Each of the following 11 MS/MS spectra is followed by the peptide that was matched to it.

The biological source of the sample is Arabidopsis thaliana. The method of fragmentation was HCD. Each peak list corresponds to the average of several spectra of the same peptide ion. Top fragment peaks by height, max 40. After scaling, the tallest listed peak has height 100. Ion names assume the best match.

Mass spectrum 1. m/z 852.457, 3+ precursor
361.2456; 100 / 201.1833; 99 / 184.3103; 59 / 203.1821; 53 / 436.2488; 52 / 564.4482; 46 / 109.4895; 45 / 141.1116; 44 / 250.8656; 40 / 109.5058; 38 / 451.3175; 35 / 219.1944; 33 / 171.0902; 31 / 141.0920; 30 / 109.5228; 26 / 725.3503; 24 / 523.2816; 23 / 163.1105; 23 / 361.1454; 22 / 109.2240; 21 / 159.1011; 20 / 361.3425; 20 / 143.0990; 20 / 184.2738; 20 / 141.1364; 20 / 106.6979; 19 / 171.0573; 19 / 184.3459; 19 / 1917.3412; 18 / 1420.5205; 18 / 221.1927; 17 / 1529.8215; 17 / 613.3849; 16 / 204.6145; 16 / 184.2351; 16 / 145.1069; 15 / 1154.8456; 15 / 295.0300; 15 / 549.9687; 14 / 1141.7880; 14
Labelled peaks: b1 = 436.2488 | y1 = 451.3175 | b2 = 523.2816 | b4 = 725.3503
Peptide: [+304.2054]-MSAMSSASDNASDLK[+304.2054]K[+304.2054] (confidence 0.90)

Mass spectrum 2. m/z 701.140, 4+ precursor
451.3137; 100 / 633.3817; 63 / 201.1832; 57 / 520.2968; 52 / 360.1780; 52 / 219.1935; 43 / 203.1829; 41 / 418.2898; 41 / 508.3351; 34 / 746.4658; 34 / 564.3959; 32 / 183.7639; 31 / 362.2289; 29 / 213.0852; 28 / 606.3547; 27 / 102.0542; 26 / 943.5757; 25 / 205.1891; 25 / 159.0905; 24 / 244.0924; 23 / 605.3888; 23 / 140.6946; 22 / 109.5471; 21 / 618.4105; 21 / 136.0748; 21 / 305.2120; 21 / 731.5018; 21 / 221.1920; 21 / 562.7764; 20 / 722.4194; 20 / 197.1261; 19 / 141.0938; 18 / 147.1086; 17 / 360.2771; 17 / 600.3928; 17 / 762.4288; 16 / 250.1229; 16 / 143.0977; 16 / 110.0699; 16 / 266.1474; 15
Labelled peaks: immonium E = 102.0542 | whole tag = 305.2120 | y1 = 451.3137 | b3 = 520.2968 | y2 = 564.3959 | a4 = 605.3888 | b4 = 633.3817 | b5 = 746.4658
Peptide: [+304.2054]-SAGILTESEGSFVNEAVELLK[+304.2054] (confidence 0.90)

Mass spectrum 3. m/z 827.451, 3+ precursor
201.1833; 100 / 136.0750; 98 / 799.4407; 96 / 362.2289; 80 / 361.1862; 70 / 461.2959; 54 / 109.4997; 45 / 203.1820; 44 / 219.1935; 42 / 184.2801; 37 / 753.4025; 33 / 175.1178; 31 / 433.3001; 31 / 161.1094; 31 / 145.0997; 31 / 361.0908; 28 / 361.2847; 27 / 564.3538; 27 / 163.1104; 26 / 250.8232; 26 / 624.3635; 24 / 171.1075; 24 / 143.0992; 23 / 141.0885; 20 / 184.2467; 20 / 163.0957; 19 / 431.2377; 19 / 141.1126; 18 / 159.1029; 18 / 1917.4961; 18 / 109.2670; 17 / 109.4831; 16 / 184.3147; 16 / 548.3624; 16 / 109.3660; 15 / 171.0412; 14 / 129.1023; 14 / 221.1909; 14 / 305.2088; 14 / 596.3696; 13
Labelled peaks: immonium Y = 136.0750 | y1 = 175.1178 | whole tag = 305.2088 | b1 = 362.2289 | y3 = 431.2377 | a2 = 433.3001 | b2 = 461.2959 | a3 = 596.3696 | b3 = 624.3635 | b4 = 753.4025 | y7 = 799.4407
Peptide: [+304.2054]-GVYEYGFEK[+304.2054]PSAIQQR (confidence 0.90)

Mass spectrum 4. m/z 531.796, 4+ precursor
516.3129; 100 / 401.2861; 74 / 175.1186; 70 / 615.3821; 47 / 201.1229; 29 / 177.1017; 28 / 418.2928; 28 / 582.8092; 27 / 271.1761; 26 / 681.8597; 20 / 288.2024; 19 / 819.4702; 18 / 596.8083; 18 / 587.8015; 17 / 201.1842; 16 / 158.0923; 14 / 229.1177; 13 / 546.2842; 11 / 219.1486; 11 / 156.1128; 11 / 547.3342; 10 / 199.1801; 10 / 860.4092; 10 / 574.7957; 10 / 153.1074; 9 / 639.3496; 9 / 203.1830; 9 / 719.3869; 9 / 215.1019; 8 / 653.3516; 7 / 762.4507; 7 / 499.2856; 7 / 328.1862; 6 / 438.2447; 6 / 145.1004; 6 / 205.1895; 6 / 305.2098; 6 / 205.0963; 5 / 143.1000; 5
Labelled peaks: y1-NH3 = 158.0923 | y1 = 175.1186 | internal-GF-CO = 177.1017 | internal-DL-CO = 201.1229 | internal-GF = 205.0963 | internal-VD = 215.1019 | internal-DL = 229.1177 | y2-NH3 = 271.1761 | y2 = 288.2024 | whole tag = 305.2098 | internal-VDL = 328.1862 | y3 = 401.2861 | b1 = 418.2928 | b5++ = 438.2447 | y4-NH3 = 499.2856 | y4 = 516.3129 | b7++ = 546.2842 | b2 = 547.3342 | b8-H2O++ = 587.8015 | b8++ = 596.8083 | y5 = 615.3821 | b9++ = 653.3516 | b10++ = 681.8597 | b4 = 719.3869 | y6 = 762.4507 | y7 = 819.4702
Peptide: [+304.2054]-LEGDRESTLGFVDLLR (confidence 0.99)

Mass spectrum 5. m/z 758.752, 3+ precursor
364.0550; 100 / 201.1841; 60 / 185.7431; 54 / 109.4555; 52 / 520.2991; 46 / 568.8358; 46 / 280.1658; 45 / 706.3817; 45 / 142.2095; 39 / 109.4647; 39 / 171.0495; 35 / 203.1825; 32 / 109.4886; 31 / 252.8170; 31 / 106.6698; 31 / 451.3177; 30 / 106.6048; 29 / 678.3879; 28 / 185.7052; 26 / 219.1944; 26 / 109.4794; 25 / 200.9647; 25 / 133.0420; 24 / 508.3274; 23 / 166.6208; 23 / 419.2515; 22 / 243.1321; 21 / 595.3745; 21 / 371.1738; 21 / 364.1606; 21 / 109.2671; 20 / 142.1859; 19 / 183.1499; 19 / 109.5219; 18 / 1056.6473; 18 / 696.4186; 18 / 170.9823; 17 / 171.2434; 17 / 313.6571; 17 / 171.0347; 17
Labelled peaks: immonium C(cam) = 133.0420 | b1 = 419.2515 | y1 = 451.3177 | y2 = 508.3274 | b2 = 520.2991 | y3 = 595.3745 | a3 = 678.3879 | y4 = 696.4186 | b3 = 706.3817
Peptide: [+304.2054]-NTWPLC[+57.0215]LEFLTSGK[+304.2054] (confidence 0.99)

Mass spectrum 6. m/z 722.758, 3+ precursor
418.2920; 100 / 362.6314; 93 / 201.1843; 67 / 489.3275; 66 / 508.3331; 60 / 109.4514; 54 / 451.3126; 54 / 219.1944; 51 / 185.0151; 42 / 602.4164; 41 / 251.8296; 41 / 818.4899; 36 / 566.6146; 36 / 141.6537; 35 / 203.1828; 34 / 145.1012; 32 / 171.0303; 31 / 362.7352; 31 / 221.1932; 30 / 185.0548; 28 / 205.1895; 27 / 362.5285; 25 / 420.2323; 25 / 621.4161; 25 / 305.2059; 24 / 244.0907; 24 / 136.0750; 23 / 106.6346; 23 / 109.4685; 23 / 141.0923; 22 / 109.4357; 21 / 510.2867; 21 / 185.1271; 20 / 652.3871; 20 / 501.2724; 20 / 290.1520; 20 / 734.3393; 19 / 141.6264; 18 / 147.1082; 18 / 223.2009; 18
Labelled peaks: whole tag = 305.2059 | b1 = 418.2920 | y1 = 451.3126 | b2 = 489.3275 | y2 = 508.3331 | b3 = 602.4164 | y3 = 621.4161 | b5 = 818.4899
Peptide: [+304.2054]-IALTDNSIVDQALGK[+304.2054] (confidence 0.99)

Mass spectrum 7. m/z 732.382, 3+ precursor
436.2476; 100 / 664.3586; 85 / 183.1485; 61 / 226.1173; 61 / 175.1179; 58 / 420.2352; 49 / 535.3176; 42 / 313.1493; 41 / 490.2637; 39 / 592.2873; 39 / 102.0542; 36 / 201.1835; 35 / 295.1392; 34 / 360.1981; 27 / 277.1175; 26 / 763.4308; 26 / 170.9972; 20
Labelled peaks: immonium E = 102.0542 | y1 = 175.1179 | internal-PQ = 226.1173 | internal-FE = 277.1175 | internal-PQS-H2O = 295.1392 | internal-PQS = 313.1493 | y3 = 360.1981 | b1 = 436.2476 | b2 = 535.3176 | b3 = 664.3586 | b4 = 763.4308
Peptide: [+304.2054]-MVEVEIPQSLFEEQGR (confidence 0.90)

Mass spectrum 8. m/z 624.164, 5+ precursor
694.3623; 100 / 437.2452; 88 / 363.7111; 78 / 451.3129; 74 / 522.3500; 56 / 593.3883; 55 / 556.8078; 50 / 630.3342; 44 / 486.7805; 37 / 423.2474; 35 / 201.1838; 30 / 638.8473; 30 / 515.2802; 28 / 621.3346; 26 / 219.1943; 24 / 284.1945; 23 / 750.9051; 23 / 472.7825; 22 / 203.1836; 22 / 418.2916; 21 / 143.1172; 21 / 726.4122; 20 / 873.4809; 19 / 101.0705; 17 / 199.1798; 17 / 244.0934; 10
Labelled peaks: immonium Q = 101.0705 | internal-GEG = 244.0934 | internal-LLG = 284.1945 | b4++ = 363.7111 | b1 = 418.2916 | b5++ = 437.2452 | y1 = 451.3129 | b6++ = 486.7805 | y2 = 522.3500 | b8-H2O++ = 556.8078 | y3 = 593.3883 | b9-H2O++ = 621.3346 | b9++ = 630.3342 | b10++ = 694.3623 | b4 = 726.4122 | b11++ = 750.9051 | b5 = 873.4809
Peptide: [+304.2054]-LGHNFVGTEQILLGLIGEGTGIAAK[+304.2054] (confidence 0.90)

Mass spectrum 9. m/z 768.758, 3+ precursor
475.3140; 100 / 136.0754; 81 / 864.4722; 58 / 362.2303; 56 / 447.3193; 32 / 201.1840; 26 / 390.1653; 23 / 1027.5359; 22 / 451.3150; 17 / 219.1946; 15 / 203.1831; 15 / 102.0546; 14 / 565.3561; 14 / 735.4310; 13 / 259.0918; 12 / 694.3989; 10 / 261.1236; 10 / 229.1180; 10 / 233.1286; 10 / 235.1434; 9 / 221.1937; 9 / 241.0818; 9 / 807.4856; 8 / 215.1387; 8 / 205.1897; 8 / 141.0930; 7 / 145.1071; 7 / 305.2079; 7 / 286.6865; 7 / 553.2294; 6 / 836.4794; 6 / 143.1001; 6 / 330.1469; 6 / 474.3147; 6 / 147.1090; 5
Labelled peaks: immonium E = 102.0546 | immonium Y = 136.0754 | internal-VE = 229.1180 | internal-PY-CO = 233.1286 | internal-EE-H2O = 241.0818 | internal-EE = 259.0918 | internal-PY = 261.1236 | whole tag = 305.2079 | b1 = 362.2303 | internal-PYE = 390.1653 | a2 = 447.3193 | y1 = 451.3150 | b2 = 475.3140 | internal-PYEY = 553.2294 | y2 = 565.3561 | y3 = 694.3989 | b4 = 735.4310 | y4 = 807.4856 | a5 = 836.4794 | b5 = 864.4722 | b6 = 1027.5359
Peptide: [+304.2054]-GIPYEYVEEILENK[+304.2054] (confidence 0.99)

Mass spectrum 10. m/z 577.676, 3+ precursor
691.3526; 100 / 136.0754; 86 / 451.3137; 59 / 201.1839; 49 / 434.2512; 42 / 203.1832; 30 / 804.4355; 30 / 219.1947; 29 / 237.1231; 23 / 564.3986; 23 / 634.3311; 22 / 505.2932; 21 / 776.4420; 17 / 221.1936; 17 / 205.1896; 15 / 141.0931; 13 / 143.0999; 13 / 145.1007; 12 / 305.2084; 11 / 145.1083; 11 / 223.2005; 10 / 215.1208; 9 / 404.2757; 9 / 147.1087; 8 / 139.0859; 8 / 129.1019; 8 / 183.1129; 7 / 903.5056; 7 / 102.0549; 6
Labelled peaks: immonium E = 102.0549 | immonium Y = 136.0754 | whole tag = 305.2084 | b1 = 434.2512 | y1 = 451.3137 | b2 = 505.2932 | y2 = 564.3986 | b3 = 634.3311 | b4 = 691.3526 | a5 = 776.4420 | b5 = 804.4355 | b6 = 903.5056
Peptide: [+304.2054]-EAEGIVTYLK[+304.2054] (confidence 0.99)

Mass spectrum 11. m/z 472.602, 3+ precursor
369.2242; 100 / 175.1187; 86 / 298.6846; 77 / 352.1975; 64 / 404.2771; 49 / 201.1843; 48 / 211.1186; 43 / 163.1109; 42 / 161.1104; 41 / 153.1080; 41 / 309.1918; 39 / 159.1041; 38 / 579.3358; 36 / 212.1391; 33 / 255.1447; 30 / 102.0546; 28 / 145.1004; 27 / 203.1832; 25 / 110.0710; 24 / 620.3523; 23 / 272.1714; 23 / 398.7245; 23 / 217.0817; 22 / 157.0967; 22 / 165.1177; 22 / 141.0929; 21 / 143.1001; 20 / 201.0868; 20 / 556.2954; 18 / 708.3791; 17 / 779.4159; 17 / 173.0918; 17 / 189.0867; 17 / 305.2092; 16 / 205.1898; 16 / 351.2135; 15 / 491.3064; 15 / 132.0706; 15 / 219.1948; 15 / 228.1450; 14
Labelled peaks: immonium E = 102.0546 | internal-EA-CO = 173.0918 | y1 = 175.1187 | internal-SE-CO = 189.0867 | internal-EA = 201.0868 | internal-SE = 217.0817 | internal-AR = 228.1450 | y2-NH3 = 255.1447 | y2 = 272.1714 | y5++ = 298.6846 | whole tag = 305.2092 | y3-H2O = 351.2135 | y3-NH3 = 352.1975 | y3 = 369.2242 | y7++ = 398.7245 | b1 = 404.2771 | y5-NH3 = 579.3358 | b3 = 620.3523 | y6-NH3 = 708.3791 | y7-NH3 = 779.4159
Peptide: [+304.2054]-VSEAEARPPR (confidence 0.99)